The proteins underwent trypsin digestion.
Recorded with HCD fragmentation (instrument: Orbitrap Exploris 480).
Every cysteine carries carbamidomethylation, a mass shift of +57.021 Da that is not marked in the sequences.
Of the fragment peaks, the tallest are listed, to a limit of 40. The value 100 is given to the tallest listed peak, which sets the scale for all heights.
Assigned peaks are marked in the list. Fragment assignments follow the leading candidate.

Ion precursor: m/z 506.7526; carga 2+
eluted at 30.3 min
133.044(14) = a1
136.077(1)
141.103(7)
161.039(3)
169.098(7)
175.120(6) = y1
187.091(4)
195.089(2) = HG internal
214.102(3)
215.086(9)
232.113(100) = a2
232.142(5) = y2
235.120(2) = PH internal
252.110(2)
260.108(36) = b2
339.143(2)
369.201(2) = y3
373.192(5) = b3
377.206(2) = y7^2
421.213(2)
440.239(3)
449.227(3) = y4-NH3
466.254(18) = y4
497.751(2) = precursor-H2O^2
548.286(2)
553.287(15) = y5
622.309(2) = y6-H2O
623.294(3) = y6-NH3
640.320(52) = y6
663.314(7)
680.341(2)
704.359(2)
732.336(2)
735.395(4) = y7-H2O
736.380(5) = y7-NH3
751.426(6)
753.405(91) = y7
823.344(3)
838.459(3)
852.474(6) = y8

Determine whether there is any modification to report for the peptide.
No reportable modification.

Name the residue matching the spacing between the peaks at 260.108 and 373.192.
Spacing 113.084 -> leucine or isoleucine (L/I), residue mass 113.084.

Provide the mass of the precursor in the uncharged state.
Evaluating 2 × (m/z − 1.00728) gives 1011.491 Da.

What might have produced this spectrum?
CVLSSPHGR - firm, 99%

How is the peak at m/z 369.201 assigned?
Peak at m/z 369.201, assigned y3: the last 3 residues (HGR), charge 1+.

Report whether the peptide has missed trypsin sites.
None.

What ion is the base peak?
The signal at m/z 232.113 is annotated a2: the first 2 residues (CV), charge 1+, minus CO.

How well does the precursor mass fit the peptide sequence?
The expected m/z is 506.7533, making the error -1.3 ppm.